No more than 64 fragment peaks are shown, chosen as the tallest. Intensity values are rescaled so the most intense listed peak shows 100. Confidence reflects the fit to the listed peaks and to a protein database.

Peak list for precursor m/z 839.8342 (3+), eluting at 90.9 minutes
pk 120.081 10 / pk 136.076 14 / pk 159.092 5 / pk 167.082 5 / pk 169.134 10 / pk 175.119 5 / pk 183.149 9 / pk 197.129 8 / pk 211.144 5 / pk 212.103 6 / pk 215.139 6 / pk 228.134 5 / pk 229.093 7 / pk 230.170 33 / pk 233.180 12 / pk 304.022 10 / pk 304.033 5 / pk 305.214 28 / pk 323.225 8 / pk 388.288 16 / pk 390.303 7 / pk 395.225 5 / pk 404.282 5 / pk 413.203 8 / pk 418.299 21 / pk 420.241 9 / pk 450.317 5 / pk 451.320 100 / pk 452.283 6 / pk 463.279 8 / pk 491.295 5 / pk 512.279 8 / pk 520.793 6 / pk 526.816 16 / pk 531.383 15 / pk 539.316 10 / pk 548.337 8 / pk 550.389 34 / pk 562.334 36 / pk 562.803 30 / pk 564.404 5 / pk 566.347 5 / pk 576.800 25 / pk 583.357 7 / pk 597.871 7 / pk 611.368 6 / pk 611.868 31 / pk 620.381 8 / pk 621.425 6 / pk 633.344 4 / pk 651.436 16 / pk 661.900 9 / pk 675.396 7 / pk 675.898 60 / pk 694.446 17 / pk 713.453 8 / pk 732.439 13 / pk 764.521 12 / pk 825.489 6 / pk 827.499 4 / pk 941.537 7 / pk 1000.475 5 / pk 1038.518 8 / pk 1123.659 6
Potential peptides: {"[TMTpro]-DK[TMTpro]EAAVQLINNYVK[TMTpro]": "99%"}
Chemical formula: C95[13C]21H192N22[15N]6O32; Theoretical neutral mass: 2516.4784 Da; Precursor mass error: +0.9 ppm; Explained intensity: 46%; Backbone bonds with an ion: 12 of 13; Taxon: Rattus norvegicus; Residues whose order the peaks leave open: K2-E3
Interpreted peaks: 136.076: Y immonium; 228.134: internal VQ; 229.093: internal NN; 305.214: tag ion; 420.241: b1; 451.320: y1; 491.295: b3(2+); 526.816: b4(2+); 550.389: y2; 562.334: b5(2+); 611.868: b6(2+); 675.898: b7(2+); 713.453: y3; 732.439: b8(2+); 827.499: y4; 941.537: y5; 1123.659: b5

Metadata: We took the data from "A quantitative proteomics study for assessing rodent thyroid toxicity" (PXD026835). The specimen is from Rattus norvegicus. Tissue lysed in RIPA buffer with inhibitors; SP3 digestion with trypsin; TMTpro 16-plex labelling; two fractions; nano-LC (UltiMate 3000, NanoMate ESI) on Q Exactive HF, top-15 data-dependent acquisition. Recorded for this sample: strain: Wistar (RjHan:WI), male; material: liver; fraction: 1. Proteins were subjected to digestion with trypsin. Spectra were recorded on Q Exactive HF using HCD fragmentation.